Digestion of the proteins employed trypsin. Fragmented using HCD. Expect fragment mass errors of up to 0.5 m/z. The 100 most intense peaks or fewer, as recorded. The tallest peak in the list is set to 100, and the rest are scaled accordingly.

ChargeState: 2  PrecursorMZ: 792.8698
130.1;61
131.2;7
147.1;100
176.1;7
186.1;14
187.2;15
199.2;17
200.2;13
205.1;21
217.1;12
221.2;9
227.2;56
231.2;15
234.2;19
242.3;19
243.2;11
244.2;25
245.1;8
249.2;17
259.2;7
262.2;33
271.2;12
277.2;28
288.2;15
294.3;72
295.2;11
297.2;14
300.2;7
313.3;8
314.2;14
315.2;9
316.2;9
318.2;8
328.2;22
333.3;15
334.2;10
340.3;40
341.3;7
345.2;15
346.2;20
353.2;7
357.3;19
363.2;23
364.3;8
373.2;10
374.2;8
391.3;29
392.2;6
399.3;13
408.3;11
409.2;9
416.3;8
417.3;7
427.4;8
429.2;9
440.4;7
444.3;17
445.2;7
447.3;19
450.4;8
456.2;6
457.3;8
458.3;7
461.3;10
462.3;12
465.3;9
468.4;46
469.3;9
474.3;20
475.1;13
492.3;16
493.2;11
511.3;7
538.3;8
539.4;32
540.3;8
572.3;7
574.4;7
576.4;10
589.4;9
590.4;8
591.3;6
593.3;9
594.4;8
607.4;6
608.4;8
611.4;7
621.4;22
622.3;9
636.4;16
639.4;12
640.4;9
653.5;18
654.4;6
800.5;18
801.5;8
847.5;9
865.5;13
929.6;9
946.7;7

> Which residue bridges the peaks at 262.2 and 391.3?
Gap: 129.1 | Match: glutamate (E) | Residue mass: 129.0

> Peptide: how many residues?
14 residues in total.

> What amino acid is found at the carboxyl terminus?
Q, glutamine.

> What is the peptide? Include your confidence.
FGGEFTPELQANFQ, firm

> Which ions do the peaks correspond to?
y1 (147.1) | y2 (294.3) | y3 (408.3) | y5 (607.4) | b2 (205.1) | b3 (262.2) | b4 (391.3) | b5 (538.3) | b6 (639.4) | y1-NH3 (130.1) | y2-NH3 (277.2) | y4-H2O (461.3) | y4-NH3 (462.3) | b2-H2O (187.2) | b3-H2O (244.2) | b4-H2O (373.2) | b6-H2O (621.4) | a3 (234.2) | a4 (363.2) | a6 (611.4) | b4 M+1 (392.2) | b6-H2O M+1 (622.3)

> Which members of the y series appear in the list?
y1, y2, y3 and y5.

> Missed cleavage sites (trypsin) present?
No, none.

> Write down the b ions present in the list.
b2, b3, b4, b5 and b6.

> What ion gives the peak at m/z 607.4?
Ion: y5. m/z: 607.4. Corresponds to the last 5 residues (QANFQ), charge 1+.